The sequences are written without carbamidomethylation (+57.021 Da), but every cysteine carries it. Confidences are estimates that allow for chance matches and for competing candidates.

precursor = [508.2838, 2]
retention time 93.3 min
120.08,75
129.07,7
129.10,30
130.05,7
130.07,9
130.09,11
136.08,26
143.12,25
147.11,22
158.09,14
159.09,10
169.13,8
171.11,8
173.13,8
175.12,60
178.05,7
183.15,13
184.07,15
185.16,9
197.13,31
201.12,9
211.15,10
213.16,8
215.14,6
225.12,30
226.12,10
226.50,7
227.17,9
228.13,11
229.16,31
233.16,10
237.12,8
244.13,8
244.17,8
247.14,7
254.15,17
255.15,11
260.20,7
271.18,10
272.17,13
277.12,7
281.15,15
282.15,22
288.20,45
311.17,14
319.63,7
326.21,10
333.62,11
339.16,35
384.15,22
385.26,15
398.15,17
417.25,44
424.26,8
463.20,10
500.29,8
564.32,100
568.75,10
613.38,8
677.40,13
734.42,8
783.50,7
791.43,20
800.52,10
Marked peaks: imm F = 120.08, internal LG-CO = 143.12, y1-NH3 = 158.09, internal LG = 171.11, y1 = 175.12, a2 = 197.13, b2 = 225.12, internal LGG = 228.13, a3 = 254.15, y2-NH3 = 271.18, internal FE = 277.12, b3 = 282.15, y2 = 288.20, a4 = 311.17, b4 = 339.16, y3 = 417.25, y4 = 564.32, y5 = 677.40, y6 = 734.42, y7 = 791.43
Leading candidate: [Gln->pyro-Glu]-QLGGLFELR (prob. 0.50) or [Gln->pyro-Glu]-QLGGIFELR (prob. 0.50)
Mass alone cannot separate the I and L versions.

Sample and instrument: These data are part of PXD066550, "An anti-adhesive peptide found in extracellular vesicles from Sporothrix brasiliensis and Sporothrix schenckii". Organism of origin: Sporothrix sp. Proteolysis: trypsin. Instrument: Orbitrap Exploris 480; fragmentation: HCD.